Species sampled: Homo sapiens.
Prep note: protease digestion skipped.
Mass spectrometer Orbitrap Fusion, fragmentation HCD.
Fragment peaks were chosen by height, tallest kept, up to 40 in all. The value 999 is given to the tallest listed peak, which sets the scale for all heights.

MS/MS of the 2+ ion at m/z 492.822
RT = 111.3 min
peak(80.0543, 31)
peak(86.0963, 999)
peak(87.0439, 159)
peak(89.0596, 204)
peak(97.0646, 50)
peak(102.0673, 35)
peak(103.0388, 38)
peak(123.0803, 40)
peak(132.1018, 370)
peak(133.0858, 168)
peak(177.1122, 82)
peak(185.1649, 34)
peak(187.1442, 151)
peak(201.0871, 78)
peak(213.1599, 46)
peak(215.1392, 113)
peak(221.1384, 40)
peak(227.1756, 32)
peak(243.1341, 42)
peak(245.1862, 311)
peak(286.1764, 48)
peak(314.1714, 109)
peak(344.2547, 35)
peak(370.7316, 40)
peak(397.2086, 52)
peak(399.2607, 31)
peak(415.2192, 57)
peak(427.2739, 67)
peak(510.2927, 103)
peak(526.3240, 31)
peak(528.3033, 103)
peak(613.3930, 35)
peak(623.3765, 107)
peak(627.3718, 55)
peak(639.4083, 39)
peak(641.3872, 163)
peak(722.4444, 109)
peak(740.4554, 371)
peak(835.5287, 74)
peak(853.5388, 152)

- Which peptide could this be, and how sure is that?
  TLAELLVLL
Estimated confidence: 99%

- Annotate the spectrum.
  [(132.1018, "y1"), (245.1862, "y2"), (344.2547, "y3"), (215.1392, "b2"), (286.1764, "b3"), (415.2192, "b4"), (528.3033, "b5"), (641.3872, "b6"), (740.4554, "b7"), (853.5388, "b8"), (227.1756, "y2-H2O"), (397.2086, "b4-H2O"), (510.2927, "b5-H2O"), (623.3765, "b6-H2O"), (722.4444, "b7-H2O"), (835.5287, "b8-H2O"), (187.1442, "a2"), (613.3930, "a6"), (185.1649, "internal LV-CO"), (201.0871, "internal AE"), (213.1599, "internal LV"), (243.1341, "internal EL"), (314.1714, "internal LAE"), (86.0963, "imm L/I")]

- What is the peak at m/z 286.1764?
  That's b3 at m/z 286.1764, in other words the first 3 residues (TLA), charge 1+.